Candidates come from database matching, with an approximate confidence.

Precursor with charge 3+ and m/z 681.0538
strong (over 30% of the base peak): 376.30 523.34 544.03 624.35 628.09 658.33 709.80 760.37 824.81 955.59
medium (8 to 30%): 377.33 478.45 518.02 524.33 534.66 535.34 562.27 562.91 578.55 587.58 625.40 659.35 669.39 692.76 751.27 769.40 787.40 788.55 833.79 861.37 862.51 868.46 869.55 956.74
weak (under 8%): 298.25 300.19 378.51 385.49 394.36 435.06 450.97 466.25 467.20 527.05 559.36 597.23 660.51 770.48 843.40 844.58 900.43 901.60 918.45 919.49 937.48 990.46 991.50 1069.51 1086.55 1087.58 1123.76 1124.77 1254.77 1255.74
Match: (tmt)-DITVPISPAMYTFK(tmt)
Confidence in the match: very strong
Chemical formula: C90[13C]8H155N17[15N]2O25S; Theoretical neutral mass: 2040.1371 Da; Precursor mass error: +1.2 ppm; Share of listed intensity explained: 73%; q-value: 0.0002; Stretches of unproven order: D1-T3, P5-I6, P8-A9
Peaks accounted for:
376.30  y1 +K(tmt)
523.34  y2 +F
624.35  y3 +T
787.40  y4 +Y
394.36  y4²⁺
918.45  y5 +M
1086.55  y7 +PA
544.03  y7²⁺
587.58  y8²⁺ +S
692.76  y10²⁺ +PI
559.36  b3 +(tmt)-DIT
658.33  b4 +V
868.46  b6 +PI
955.59  b7 +S
478.45  b7²⁺
1123.76  b9 +PA
562.27  b9²⁺
1254.77  b10 +M
628.09  b10²⁺
709.80  b11²⁺ +Y
760.37  b12²⁺ +T
833.79  b13²⁺ +F
769.40  y4-H2O
900.43  y5-H2O
1069.51  y7-NH3
937.48  b7-H2O
518.02  b8-H2O²⁺
377.33  y1 13C
524.33  y2 13C
625.40  y3 13C
659.35  b4 13C
788.55  y4 13C
869.55  b6 13C
919.49  y5 13C
956.74  b7 13C
1087.58  y7 13C
1124.77  b9 13C
1255.74  b10 13C

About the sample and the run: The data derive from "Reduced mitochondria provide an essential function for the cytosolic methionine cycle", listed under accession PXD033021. Sample species: Paratrimastix pyriformis. Proteins were proteolysed with trypsin. Acquisition: CID on Orbitrap Fusion. Fragments were measured at unit resolution, so match them within 0.5 m/z.